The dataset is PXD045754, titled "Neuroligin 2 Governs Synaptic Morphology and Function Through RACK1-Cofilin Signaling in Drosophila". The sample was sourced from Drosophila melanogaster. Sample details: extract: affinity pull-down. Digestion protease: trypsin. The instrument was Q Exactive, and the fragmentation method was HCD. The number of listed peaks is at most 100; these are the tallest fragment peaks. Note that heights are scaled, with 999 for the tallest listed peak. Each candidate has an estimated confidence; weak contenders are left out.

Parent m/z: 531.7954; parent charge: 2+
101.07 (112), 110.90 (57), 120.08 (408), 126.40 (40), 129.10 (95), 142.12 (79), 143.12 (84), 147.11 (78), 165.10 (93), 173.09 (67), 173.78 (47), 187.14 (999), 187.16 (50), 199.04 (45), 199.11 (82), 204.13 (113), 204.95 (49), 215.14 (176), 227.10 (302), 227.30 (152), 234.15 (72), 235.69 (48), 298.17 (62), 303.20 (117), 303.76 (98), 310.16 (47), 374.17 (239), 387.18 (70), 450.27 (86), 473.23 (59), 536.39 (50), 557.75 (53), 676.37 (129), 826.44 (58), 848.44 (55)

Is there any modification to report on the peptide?
Nope.

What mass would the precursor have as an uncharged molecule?
By the relation M = (m/z − 1.00728) × 2, M is 1061.576 Da.

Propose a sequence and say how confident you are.
TITAPEFVGK
Certainty: 99%

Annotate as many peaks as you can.
  147.11 y1
  204.13 y2
  303.20 y3
  450.27 y4
  676.37 y6
  848.44 y8
  215.14 b2
  129.10 y1-H2O
  298.17 b3-H2O
  187.14 a2
  173.09 internal TA
  199.11 internal PE-CO
  227.10 internal PE
  374.17 internal PEF
  120.08 imm. F

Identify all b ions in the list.
b2.

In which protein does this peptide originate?
Phosphoglucomutase 1 (Pgm1, Q9VUY9), residues 448 to 457.

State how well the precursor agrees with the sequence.
The deviation from the calculated m/z of 531.7951 is +0.5 ppm.